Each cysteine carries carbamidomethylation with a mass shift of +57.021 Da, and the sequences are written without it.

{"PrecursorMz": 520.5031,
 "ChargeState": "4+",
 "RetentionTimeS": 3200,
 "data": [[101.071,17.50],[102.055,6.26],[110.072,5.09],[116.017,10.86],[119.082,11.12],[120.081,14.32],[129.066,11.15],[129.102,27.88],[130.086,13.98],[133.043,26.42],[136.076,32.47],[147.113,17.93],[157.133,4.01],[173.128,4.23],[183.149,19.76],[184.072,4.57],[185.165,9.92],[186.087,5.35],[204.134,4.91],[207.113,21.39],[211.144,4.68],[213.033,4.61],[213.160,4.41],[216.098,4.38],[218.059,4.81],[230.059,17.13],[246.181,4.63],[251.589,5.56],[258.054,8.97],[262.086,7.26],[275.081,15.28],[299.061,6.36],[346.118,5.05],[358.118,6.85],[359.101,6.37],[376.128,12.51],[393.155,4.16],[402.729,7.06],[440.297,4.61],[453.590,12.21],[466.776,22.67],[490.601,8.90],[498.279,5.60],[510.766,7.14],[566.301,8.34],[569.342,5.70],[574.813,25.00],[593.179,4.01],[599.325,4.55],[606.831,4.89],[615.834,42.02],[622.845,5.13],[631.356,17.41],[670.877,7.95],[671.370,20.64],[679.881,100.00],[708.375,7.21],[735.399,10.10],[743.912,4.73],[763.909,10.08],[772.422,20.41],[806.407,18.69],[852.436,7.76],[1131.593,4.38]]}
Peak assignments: 147.113 -> y1 +K; 204.134 -> y2 +G; 466.776 -> y8++; 574.813 -> y10++ +TD; 631.356 -> y11++ +I; 679.881 -> y12++ +P; 453.590 -> y12+++; 743.912 -> y13++ +Q; 772.422 -> y14++ +G; 852.436 -> y15++ +C; 275.081 -> b2 +CN; 376.128 -> b3 +T; 593.179 -> b5 +CG; 129.102 -> y1-H2O; 130.086 -> y1-NH3; 1131.593 -> y10-NH3; 566.301 -> y10-NH3++; 622.845 -> y11-NH3++; 670.877 -> y12-H2O++; 671.370 -> y12-NH3++; 735.399 -> y13-NH3++; 763.909 -> y14-NH3++; 258.054 -> b2-NH3; 358.118 -> b3-H2O; 359.101 -> b3-NH3; 133.043 -> a1; 183.149 -> internal-PI-CO; 186.087 -> internal-GQ; 211.144 -> internal-PI; 216.098 -> internal-NT; 218.059 -> internal-CG; 262.086 -> internal-TC; 346.118 -> internal-CGQ; 101.071 -> imm. Q
Proposed peptide: CNTCGQPITDRMLRATGK
Estimated probability: 99%
PTMs: only the fixed ones
Chemical formula: C82H143N29O28S3
Monoisotopic mass: 2077.9819 Da
Error: +0.6 ppm
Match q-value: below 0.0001
Protein match: Zyxin (Zyx, Q62523)
Protein positions: 436-453
Species: Mus musculus
Order not fixed by the main ion series: C1-N2, T9-D10, R11-T16

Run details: The sample is from Mus musculus. Enzyme: trypsin. The technique used to fragment the peptides was HCD.